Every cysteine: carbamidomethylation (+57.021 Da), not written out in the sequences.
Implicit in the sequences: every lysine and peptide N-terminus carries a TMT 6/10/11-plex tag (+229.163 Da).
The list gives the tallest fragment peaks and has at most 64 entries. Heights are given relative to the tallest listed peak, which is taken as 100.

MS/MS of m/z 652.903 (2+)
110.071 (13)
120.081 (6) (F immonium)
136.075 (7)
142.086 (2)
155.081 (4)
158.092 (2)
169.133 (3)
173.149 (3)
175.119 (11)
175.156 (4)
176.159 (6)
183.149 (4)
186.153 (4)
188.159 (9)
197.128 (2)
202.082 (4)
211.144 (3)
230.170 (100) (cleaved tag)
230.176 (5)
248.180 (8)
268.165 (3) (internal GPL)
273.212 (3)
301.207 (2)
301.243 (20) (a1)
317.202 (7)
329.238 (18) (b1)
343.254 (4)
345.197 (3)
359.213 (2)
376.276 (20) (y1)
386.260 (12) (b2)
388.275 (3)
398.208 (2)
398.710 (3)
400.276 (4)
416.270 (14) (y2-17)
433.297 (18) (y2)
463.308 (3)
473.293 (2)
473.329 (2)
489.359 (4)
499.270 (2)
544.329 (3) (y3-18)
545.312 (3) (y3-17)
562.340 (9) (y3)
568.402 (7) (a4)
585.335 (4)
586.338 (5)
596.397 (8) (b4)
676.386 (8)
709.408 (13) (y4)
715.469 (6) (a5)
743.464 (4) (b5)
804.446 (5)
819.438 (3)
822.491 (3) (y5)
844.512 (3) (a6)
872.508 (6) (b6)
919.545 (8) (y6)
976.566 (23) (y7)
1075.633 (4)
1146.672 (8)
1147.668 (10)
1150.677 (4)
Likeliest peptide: VGPLFEGK [almost certain, 99%]
PTMs: only the fixed ones
Bonds covered: 7 of 7
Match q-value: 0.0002
Measured neutral mass: 1303.791 Da

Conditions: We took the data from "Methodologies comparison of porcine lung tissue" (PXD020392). The sample under study is from Sus scrofa domesticus. Sample details: material: lung tissue; tmt mix: control and hydrogen sulfide inhalation lung samples; fraction: fraction 4. The protease used was trypsin. Data were collected with HCD fragmentation on Orbitrap Fusion Lumos.